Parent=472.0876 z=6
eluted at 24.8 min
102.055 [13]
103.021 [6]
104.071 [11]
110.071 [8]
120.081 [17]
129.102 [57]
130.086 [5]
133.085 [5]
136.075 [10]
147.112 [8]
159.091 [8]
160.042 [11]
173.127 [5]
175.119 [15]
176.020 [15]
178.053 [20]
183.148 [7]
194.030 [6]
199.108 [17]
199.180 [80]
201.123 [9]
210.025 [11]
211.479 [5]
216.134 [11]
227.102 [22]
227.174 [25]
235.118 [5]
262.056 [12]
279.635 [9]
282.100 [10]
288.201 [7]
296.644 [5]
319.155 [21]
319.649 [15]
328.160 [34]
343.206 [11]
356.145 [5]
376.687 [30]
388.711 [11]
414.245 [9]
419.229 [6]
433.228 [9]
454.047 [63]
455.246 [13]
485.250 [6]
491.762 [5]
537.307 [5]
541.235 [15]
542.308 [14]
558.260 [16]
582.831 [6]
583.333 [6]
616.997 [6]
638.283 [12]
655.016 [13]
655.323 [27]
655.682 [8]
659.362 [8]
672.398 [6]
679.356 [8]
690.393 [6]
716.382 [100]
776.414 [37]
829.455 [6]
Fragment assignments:
y1 175.119
y3 343.206
y4 414.245
y5 542.308
y6 679.356
y7 776.414
y7++ 388.711
y10++ 582.831
y12++ 690.393
y17+++ 655.016
b5 558.260
b5++ 279.635
b6 655.323
b6++ 328.160
b7++ 376.687
b8++ 433.228
b5-NH3 541.235
b6-NH3 638.283
b6-H2O++ 319.155
b6-NH3++ 319.649
int. PEE 356.145
E immonium 102.055
H immonium 110.071
F immonium 120.081
y10++ 13C 583.333
Best hit: QSRGEPPLPEEDLSKLFKPHQAPAR
Probability: 0.99
Lower-ranked matches: nothing close
Mods: none; Elemental formula: C125H199N37O38; Monoisotopic mass: 2826.4777 Da; Precursor mass error: +1.5 ppm; Protein match: Eukaryotic translation initiation factor 3 subunit H (Eif3h, Q91WK2); Protein positions: 289-313; Stretches of unproven order: Q1-E5, P9-L13, S14-K15, L16-K18, P23-A24

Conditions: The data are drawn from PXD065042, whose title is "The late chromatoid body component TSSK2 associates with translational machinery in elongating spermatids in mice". The specimen is from Mus musculus. Sample conditions: strain: C57BL/6; material: testis lysate; treatment: anti-TSSK2 immunoprecipitation; extract: co-immunoprecipitation on Protein G beads. Protease used: trypsin. Fragmentation by HCD; spectra measured on Q Exactive HF.